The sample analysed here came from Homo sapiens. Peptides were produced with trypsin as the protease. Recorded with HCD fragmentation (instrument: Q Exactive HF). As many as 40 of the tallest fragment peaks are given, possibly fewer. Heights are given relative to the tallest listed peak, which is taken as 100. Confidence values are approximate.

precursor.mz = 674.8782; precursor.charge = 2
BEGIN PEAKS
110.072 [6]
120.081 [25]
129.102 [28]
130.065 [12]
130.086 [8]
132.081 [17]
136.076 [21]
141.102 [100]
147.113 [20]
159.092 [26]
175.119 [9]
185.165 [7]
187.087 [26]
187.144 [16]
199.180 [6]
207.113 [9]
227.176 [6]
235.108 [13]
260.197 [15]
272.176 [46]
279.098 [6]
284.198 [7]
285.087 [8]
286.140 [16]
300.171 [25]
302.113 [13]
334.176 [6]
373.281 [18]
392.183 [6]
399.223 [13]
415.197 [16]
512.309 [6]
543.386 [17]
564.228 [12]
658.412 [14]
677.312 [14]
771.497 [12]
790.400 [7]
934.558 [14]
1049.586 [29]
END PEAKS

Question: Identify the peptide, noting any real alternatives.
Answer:
1) LWDYIDGILIK [almost certain]

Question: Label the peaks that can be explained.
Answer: y1 (147.113) | y2 (260.197) | y3 (373.281) | y5 (543.386) | y6 (658.412) | y7 (771.497) | y8 (934.558) | y9 (1049.586) | b2 (300.171) | b3 (415.197) | y1-H2O (129.102) | y1-NH3 (130.086) | a2 (272.176) | int(IL-CO) (199.180) | int(IL) (227.176) | int(DY) (279.098) | int(GIL) (284.198) | int(IDG) (286.140) | int(WD) (302.113) | int(DYI) (392.183) | int(IDGI) (399.223) | Imm-Y (136.076) | Imm-W (159.092)

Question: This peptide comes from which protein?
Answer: WD repeat-containing protein 75 (WDR75, Q8IWA0), residues 84 to 94.